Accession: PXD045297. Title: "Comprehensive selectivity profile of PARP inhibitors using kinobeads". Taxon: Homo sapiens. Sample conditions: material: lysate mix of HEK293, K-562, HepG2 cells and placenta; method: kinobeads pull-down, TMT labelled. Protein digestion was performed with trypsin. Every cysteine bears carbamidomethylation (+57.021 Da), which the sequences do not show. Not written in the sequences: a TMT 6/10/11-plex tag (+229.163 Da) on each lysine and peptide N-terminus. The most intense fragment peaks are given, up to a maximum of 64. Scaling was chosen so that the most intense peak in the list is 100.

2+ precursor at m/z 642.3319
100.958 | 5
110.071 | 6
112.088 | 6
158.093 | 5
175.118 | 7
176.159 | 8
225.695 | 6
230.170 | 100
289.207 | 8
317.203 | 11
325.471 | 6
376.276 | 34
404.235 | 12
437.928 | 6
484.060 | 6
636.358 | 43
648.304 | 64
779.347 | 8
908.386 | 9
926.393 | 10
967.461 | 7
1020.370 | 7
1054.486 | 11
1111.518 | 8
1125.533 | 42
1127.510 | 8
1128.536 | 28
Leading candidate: SSEDMEK
Reliability: high, 95%
Modifications: only the fixed ones | Molecular formula: C47[13C]8H92N10[15N]2O20S | Monoisotopic mass: 1282.6481 Da | Bonds covered: 5 of 6 | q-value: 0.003 | Species: Homo sapiens
Fragment annotation: 230.170 (tag ion) | 648.304 (b4) | 636.358 (y3) | 376.276 (y1) | 404.235 (b2) | 317.203 (b1) | 908.386 (b6) | 289.207 (a1) | 779.347 (b5) | 967.461 (y6)